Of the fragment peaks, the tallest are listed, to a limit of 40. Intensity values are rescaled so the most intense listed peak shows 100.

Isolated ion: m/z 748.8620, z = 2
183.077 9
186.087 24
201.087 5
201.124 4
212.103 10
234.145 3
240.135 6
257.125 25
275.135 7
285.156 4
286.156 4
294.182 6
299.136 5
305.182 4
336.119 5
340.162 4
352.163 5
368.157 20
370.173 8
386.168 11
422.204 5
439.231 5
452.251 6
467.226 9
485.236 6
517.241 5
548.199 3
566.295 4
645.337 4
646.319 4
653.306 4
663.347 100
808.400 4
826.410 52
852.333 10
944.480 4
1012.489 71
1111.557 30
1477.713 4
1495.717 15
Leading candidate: EAGQVWYPNSAFK (almost certain, 99%)
Molecular formula: C70H97N17O20
Calculated mass: 1495.7096 Da
Bonds covered: 8 of 12
Source protein: Acetyl-CoA carboxylase, mitochondrial (HFA1, P32874)
Position in protein: 1965-1977
Protein's organism: Saccharomyces cerevisiae
Neutral mass: 1495.709 Da
Order not fixed by the main ion series: E1-A2, G3-Q4, S10-A11, F12-K13
Fragment matches: y6 at 663.347 | y8 at 1012.489 | y7 at 826.410 | y9 at 1111.557 | int AGQ at 257.125 | int GQ at 186.087 | b4-H2O at 368.157 | b4 at 386.168 | int PN at 212.103 | b2-H2O at 183.077 | b5-H2O at 467.226 | int PNSA at 370.173 | y2 at 294.182 | y4 at 452.251 | b5 at 485.236 | int PNS at 299.136 | int PNSAF at 517.241 | b2 at 201.087 | b6-H2O at 653.306 | y5 at 566.295 | y6-NH3 at 646.319 | y6-H2O at 645.337 | y7-H2O at 808.400 | int VW at 286.156 | int GQV at 285.156

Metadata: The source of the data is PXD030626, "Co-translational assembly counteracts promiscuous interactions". Material from Saccharomyces cerevisiae was analysed. Recorded for this sample: material: affinity pull-down eluate. Protease used: trypsin. Instrument = Orbitrap Fusion Lumos. Fragment peaks have been charge-reduced to 1+ wherever their charge could be determined.